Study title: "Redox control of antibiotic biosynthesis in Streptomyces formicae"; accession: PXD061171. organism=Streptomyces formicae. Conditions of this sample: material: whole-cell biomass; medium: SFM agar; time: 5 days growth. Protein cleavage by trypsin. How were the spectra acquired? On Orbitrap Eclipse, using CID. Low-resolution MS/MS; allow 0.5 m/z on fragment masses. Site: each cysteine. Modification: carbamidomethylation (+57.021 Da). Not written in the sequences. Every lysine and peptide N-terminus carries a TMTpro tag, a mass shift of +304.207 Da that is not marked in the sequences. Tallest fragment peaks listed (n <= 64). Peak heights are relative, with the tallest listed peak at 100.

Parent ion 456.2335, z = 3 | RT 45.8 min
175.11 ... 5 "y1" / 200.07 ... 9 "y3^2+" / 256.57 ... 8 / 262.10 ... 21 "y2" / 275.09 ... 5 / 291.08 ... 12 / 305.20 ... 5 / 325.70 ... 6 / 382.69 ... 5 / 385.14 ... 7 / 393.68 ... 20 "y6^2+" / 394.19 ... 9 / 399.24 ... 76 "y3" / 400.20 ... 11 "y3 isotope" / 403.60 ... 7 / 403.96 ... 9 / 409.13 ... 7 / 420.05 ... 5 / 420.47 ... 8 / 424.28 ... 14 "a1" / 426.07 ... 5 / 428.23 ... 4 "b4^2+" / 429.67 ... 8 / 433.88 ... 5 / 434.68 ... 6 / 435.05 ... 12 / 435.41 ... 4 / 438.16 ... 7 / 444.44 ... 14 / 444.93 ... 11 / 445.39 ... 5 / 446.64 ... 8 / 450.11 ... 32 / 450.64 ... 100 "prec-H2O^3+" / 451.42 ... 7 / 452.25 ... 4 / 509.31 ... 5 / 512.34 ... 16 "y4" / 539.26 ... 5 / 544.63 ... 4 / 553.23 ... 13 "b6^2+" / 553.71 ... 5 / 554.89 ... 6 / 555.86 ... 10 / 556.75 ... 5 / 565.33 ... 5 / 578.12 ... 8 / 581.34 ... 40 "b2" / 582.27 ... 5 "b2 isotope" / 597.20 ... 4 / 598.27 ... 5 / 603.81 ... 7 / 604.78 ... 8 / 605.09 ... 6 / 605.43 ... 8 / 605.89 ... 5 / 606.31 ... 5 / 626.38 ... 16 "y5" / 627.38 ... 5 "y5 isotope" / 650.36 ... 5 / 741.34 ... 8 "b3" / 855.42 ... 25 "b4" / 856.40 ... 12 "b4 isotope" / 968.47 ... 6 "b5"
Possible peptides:
1. FECNIHSR, probability 0.99
Mods: only the fixed ones | Chemical formula: C52[13C]7H92N16[15N]2O17S | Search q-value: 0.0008 | Protein match: Geranyl diphosphate 2-C-methyltransferase (KY5_0685, A0A291Q2F3) | Specificity: one end was not made by the enzyme